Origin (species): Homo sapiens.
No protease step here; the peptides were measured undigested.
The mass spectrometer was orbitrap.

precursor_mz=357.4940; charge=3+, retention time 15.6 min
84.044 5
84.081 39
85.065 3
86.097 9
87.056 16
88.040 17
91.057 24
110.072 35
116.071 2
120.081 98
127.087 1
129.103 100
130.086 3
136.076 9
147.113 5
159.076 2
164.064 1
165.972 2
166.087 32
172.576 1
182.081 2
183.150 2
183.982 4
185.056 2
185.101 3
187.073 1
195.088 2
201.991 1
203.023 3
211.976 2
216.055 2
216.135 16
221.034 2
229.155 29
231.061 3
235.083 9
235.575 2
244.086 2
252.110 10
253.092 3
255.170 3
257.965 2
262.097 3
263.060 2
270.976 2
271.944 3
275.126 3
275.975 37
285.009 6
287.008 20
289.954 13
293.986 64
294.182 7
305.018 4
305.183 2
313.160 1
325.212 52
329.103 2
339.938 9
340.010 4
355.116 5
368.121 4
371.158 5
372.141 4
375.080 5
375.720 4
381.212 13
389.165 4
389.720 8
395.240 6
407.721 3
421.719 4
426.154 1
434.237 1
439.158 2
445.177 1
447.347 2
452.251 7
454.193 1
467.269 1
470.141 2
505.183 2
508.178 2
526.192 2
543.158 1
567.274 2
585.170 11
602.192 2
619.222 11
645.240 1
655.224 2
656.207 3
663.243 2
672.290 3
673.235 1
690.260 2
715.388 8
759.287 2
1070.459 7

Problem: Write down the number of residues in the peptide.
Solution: Peptide length = 9 residues.

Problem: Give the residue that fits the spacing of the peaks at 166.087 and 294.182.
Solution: It works out to 128.095, which fits lysine (K) (residue mass 128.095).

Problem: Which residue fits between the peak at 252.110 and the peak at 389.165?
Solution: Between the peaks lies a gap of 137.055, matching histidine (H), for which the residue mass is 137.059.

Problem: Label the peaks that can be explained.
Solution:
mz,ion
166.09,y1+ +F
294.18,y2+ +K
381.21,y3+ +S
452.25,y4+ +A
567.27,y5+ +D
252.11,b2+ +NH
389.17,b3+ +H
195.09,b3++
619.22,b5+ +DD
690.26,b6+ +A
434.24,y4-H2O+
235.08,b2-NH3+
371.16,b3-H2O+
372.14,b3-NH3+
244.09,b4-NH3++
602.19,b5-NH3+
673.24,b6-NH3+
759.29,b7-H2O+
87.06,a1+
1070.46,parent+
368.12,internal HDD
439.16,internal HDDA
505.18,internal HHDD
84.08,K-NH3 immonium
88.04,D immonium
110.07,H immonium
120.08,F immonium

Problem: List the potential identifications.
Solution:
  NHHDDASKF, probability 0.99